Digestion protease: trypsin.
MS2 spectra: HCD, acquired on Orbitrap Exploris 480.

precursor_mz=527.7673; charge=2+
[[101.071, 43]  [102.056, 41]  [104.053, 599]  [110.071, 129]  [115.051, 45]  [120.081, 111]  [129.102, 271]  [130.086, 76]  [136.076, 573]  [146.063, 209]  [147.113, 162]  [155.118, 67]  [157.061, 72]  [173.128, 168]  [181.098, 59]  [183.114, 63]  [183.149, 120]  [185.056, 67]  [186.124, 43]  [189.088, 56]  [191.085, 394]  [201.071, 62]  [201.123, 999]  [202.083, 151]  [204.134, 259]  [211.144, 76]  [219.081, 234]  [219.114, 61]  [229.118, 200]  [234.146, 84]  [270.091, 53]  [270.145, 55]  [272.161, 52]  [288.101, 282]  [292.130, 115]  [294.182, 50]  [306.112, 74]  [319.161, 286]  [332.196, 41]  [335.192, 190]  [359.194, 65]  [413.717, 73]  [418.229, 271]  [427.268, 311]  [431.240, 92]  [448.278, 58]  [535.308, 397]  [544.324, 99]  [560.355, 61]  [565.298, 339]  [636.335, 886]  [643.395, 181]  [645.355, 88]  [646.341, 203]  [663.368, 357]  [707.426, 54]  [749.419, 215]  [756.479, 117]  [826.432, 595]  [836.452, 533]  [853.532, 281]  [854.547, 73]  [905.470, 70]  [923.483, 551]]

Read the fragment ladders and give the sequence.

The precursor is at m/z 527.7673, its charge is 2+, and its neutral mass is 1053.520 Da.

Take water plus a proton (19.018) as the start and read the y series from the C-terminus:
y1 147.113: +128.095 = K
y2 204.134: +57.021 = G
y3 319.161: +115.027 = D
y4 418.229: +99.068 = V
y5 565.298: +147.069 = F
y6 636.335: +71.037 = A
y7 749.419: +113.084 = L/I
y8 836.452: +87.033 = S
y9 923.483: +87.031 = S
Spacing between the final y ion and MH+: 131.04 = M

The b series goes from the N-terminus, and its starting value is a proton (1.007):
b2 219.081: +218.074 = a gap that fits A + M(+15.99), or M + S (order open)
b3 306.112: +87.031 = S

Match = MSSIAFVDGK, mass (calc.) = 1053.516 Da. These steps cannot tell L from I.

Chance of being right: 0.99
Peaks accounted for: {"104.053": "imm M", "120.081": "imm F", "129.102": "y1-18", "130.086": "y1-17", "147.113": "y1", "173.128": "SI-28 internal", "183.114": "SI-18 internal", "186.124": "y2-18", "191.085": "a2", "201.071": "b2-18", "201.123": "SI internal", "204.134": "y2", "219.081": "b2", "219.114": "AF internal", "272.161": "SIA internal", "288.101": "b3-18", "306.112": "b3", "319.161": "y3", "332.196": "IAF internal", "359.194": "SSIA internal", "418.229": "y4", "565.298": "y5", "636.335": "y6", "749.419": "y7", "836.452": "y8", "905.470": "y9-18", "923.483": "y9"}